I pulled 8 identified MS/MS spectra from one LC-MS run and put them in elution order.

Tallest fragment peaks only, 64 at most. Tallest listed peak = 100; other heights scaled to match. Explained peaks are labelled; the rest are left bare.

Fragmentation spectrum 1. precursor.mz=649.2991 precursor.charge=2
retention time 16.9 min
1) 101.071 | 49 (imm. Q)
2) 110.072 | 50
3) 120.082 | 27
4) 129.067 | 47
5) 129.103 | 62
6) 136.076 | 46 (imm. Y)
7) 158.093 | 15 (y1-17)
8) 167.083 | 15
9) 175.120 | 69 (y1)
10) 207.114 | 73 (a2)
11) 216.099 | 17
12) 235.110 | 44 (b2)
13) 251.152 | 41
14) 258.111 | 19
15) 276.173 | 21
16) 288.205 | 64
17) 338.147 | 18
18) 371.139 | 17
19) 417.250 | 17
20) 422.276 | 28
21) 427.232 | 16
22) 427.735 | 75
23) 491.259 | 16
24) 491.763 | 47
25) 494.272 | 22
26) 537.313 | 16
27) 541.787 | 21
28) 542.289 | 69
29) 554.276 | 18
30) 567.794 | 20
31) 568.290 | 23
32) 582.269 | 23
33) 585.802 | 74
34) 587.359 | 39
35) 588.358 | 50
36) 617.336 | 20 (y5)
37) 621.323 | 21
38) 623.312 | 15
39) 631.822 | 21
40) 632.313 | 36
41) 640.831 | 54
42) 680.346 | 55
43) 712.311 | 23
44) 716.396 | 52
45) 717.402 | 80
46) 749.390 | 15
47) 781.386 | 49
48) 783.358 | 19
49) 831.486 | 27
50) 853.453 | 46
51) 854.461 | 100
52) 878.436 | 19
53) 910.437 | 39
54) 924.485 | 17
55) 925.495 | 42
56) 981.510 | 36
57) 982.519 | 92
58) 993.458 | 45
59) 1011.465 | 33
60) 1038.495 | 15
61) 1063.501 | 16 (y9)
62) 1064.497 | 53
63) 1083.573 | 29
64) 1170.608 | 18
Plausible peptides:
* AYADEMQSVQR, strong, 90%
Modified residues: none
Chemical formula: C53H84N16O20S
Calculated mass: 1296.5769 Da
Bond coverage: 3 of 10
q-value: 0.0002
Measured neutral mass: 1296.584 Da

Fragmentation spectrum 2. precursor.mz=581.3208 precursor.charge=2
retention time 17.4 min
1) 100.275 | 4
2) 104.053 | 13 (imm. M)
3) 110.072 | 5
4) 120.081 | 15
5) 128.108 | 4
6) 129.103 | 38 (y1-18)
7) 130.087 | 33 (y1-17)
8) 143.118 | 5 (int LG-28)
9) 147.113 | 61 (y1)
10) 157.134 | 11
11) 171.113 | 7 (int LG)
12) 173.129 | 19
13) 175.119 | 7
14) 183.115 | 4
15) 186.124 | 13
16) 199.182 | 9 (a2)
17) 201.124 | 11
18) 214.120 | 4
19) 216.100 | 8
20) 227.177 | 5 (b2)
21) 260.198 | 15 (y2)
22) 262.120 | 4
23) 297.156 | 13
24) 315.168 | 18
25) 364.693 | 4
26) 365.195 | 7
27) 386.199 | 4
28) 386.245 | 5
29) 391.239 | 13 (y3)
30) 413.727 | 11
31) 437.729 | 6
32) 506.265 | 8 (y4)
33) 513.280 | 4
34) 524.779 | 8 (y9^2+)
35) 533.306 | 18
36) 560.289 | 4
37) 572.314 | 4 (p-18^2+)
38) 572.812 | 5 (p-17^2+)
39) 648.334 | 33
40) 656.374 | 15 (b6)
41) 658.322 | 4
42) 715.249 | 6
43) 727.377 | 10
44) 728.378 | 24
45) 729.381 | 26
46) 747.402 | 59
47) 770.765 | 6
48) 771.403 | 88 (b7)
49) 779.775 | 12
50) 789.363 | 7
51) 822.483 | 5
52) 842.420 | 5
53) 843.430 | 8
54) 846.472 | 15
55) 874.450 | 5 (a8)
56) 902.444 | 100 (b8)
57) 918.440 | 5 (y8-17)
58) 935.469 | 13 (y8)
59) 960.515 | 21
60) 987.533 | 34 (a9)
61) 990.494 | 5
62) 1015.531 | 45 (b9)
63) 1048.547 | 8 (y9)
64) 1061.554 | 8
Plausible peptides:
* ILGRTDDMIK, very strong, 99%
Modified residues: none
Chemical formula: C49H88N14O16S
Calculated mass: 1160.6223 Da
Bond coverage: 6 of 9
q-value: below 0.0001
Measured neutral mass: 1160.627 Da

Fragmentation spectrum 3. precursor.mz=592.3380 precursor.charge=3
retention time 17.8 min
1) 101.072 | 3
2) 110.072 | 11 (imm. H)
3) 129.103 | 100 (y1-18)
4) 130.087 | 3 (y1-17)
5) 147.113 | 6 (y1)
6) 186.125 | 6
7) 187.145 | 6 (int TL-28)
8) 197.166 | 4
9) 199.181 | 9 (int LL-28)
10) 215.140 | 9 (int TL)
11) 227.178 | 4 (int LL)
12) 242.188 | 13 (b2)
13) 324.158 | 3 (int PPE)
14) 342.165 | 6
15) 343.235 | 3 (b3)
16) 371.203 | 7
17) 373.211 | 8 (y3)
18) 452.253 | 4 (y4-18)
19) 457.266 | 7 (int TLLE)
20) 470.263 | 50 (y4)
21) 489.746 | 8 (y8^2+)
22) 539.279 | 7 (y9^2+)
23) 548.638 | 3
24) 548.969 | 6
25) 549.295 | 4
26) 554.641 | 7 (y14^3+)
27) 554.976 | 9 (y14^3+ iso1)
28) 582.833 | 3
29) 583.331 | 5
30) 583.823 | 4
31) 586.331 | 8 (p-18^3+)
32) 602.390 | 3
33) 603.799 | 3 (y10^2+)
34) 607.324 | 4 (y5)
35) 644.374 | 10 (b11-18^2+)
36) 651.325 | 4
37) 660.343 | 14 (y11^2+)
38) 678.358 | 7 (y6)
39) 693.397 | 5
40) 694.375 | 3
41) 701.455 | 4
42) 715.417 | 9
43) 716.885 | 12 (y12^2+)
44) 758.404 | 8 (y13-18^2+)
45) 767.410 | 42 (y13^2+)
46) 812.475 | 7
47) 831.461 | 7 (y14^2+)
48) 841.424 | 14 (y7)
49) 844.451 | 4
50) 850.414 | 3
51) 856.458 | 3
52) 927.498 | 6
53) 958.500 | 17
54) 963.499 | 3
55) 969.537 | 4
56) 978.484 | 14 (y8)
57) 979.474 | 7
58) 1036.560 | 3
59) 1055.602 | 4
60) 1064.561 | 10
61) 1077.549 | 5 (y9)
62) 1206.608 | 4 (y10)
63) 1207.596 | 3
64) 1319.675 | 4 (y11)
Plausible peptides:
* LKTLLEVHYAHPPEK, very strong, 99%
Modified residues: none
Chemical formula: C83H131N21O22
Calculated mass: 1773.9778 Da
Bond coverage: 13 of 14
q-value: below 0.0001
Measured neutral mass: 1773.992 Da

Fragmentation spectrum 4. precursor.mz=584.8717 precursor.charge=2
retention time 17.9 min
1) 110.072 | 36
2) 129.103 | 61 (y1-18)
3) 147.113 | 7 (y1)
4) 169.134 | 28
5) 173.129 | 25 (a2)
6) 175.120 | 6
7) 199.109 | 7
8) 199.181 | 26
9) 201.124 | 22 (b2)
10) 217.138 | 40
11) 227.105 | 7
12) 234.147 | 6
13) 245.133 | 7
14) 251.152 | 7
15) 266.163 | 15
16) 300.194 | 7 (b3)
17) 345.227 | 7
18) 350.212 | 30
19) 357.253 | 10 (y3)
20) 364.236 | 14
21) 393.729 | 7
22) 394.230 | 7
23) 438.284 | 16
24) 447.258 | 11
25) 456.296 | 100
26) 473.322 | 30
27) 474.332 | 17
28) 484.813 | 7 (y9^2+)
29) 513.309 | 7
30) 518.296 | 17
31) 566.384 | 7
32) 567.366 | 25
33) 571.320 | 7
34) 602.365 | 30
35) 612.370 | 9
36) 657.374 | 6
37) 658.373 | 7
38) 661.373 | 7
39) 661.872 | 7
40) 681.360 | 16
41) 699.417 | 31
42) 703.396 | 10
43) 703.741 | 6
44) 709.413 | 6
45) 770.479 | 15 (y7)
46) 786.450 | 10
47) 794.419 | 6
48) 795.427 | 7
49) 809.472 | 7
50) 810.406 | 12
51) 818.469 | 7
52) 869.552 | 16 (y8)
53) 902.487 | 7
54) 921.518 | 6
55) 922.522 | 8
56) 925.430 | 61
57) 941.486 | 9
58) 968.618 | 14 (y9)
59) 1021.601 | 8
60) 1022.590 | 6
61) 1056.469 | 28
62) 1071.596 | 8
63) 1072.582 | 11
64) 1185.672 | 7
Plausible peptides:
* TVVVDAKVPLK, strong, 90%
Modified residues: none
Chemical formula: C54H97N13O15
Calculated mass: 1167.7227 Da
Bond coverage: 5 of 10
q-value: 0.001
Measured neutral mass: 1167.729 Da
Another precursor seems to contribute: IMDEYAGGVSK [z=2] - y2 234.147, b2 245.133, y5 447.258, y6 518.296, y7 681.360, y8 810.406, y9 925.430, y10 1056.469

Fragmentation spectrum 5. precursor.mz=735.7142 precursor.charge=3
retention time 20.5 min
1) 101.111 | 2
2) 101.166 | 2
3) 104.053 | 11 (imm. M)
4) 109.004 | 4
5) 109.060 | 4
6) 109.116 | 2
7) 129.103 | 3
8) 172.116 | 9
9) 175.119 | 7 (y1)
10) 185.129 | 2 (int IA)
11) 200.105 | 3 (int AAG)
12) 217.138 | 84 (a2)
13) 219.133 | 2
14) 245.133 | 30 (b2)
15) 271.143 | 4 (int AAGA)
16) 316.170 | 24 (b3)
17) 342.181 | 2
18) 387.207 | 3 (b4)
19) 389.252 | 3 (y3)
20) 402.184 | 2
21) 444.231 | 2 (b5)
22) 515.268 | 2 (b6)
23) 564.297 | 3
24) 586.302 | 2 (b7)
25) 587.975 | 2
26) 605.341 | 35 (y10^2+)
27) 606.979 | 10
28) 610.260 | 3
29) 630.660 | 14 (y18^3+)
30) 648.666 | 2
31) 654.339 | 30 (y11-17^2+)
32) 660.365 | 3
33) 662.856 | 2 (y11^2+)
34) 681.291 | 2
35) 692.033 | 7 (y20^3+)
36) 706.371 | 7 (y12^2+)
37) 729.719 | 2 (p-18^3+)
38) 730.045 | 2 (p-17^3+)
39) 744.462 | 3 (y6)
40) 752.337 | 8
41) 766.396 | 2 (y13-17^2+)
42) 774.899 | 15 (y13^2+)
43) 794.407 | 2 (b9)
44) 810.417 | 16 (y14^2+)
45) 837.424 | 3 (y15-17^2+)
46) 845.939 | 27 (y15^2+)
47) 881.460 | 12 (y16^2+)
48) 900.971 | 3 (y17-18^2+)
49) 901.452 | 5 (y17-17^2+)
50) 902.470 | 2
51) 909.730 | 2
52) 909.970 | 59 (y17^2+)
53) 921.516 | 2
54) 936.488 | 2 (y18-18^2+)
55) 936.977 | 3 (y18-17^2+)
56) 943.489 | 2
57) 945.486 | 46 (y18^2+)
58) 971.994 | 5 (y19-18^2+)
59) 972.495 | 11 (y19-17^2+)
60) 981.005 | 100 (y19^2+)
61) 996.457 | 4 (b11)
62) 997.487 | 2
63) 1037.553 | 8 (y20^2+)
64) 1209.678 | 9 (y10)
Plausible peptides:
* MIAAGAAAHSDHGRDIIETLR, very strong, 99%
Modified residues: none
Chemical formula: C92H153N31O30S
Calculated mass: 2204.1120 Da
Bond coverage: 14 of 20
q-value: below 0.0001
Measured neutral mass: 2204.121 Da

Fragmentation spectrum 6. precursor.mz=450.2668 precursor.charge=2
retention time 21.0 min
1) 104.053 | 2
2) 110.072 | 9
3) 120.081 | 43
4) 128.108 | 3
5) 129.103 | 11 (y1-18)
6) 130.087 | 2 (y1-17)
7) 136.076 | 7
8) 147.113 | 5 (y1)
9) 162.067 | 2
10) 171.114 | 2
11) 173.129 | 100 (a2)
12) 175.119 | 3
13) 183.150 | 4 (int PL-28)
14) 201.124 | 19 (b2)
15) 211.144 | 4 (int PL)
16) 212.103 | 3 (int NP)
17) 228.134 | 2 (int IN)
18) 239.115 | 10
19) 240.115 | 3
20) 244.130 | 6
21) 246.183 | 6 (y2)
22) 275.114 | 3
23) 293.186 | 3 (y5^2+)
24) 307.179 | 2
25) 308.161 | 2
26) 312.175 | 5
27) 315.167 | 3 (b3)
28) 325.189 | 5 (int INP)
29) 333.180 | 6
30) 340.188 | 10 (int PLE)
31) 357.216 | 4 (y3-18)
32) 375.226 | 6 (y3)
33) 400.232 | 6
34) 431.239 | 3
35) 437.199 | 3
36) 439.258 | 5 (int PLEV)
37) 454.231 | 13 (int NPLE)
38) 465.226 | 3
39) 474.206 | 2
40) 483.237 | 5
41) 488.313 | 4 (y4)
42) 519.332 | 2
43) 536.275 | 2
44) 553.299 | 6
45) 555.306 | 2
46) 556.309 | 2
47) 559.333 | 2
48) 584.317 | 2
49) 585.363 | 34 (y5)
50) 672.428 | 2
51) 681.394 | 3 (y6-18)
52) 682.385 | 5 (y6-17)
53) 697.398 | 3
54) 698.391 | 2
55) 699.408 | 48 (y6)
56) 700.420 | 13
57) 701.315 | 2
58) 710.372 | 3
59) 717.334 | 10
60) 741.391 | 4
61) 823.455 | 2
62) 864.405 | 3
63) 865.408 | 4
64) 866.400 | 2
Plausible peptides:
* SINPLEVK, very strong, 99%
Modified residues: none
Chemical formula: C40H70N10O13
Calculated mass: 898.5124 Da
Bond coverage: 6 of 7
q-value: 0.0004
Measured neutral mass: 898.519 Da

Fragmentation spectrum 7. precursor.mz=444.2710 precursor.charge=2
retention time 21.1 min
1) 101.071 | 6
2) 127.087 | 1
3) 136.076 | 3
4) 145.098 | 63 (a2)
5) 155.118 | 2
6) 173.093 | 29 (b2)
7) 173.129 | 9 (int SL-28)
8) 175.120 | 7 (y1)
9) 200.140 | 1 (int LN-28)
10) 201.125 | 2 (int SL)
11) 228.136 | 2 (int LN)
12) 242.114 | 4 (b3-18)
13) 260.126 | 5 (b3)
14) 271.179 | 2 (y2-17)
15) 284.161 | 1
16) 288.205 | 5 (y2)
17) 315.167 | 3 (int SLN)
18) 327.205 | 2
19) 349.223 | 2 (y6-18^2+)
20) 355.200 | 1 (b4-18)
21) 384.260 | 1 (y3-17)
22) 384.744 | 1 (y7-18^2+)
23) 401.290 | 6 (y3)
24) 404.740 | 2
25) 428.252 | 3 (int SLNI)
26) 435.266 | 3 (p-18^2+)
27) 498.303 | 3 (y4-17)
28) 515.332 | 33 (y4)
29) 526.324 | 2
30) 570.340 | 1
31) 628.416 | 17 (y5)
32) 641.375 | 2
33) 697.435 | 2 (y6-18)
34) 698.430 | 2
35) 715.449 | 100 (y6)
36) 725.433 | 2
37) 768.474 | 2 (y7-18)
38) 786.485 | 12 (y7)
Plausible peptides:
* TASLNIIR, very strong, 99%
Modified residues: none
Chemical formula: C38H70N12O12
Calculated mass: 886.5236 Da
Bond coverage: 7 of 7
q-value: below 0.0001
Measured neutral mass: 886.527 Da

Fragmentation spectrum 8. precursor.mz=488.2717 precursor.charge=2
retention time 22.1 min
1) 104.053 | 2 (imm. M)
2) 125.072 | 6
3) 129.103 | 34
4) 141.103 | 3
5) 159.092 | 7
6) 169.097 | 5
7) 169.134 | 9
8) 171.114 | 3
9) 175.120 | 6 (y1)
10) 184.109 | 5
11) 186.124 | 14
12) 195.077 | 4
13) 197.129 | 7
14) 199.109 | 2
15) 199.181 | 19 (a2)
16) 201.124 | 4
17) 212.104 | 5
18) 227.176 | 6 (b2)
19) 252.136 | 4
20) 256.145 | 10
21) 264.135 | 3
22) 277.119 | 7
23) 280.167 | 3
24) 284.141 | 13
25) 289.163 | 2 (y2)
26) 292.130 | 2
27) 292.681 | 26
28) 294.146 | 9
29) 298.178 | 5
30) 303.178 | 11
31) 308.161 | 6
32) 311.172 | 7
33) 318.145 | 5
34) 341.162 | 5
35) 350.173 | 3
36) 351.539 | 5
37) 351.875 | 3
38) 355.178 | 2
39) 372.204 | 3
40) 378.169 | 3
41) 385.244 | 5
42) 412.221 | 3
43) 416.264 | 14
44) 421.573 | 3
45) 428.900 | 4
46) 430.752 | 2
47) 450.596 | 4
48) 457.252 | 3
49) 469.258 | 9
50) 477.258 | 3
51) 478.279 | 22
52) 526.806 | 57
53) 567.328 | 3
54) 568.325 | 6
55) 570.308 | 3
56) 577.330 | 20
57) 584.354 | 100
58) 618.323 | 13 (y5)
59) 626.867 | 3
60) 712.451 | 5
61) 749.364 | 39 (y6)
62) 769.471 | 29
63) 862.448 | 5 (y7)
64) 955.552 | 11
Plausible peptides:
* IIMSLENR, strong, 85%
Modified residues: none
Chemical formula: C41H74N12O13S
Calculated mass: 974.5219 Da
Bond coverage: 5 of 7
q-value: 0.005
Measured neutral mass: 974.529 Da
Another precursor seems to contribute: NPVTPWGKPALGAR [z=3] - b2 212.104, y3 303.178, b3 311.172, b4 412.221, y4 416.264, y6 584.354, y7 712.451, y8 769.471, y9 955.552

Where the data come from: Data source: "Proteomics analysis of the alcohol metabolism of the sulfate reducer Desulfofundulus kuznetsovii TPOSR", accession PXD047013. The biological material was derived from Desulfofundulus sp. TPOSR. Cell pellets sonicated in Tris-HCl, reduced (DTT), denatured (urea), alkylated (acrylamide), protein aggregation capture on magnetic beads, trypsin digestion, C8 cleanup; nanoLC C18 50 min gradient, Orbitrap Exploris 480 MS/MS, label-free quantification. Sample details: strain: TPOSR (DSM 110707); genome: GCF_011393055.1; material: cells; treatment: lactate (20 mM) as electron donor; time: mid-exponential phase. The peptides result from digestion with trypsin. Tandem mass spectra were obtained on Orbitrap Exploris 480 by means of HCD fragmentation.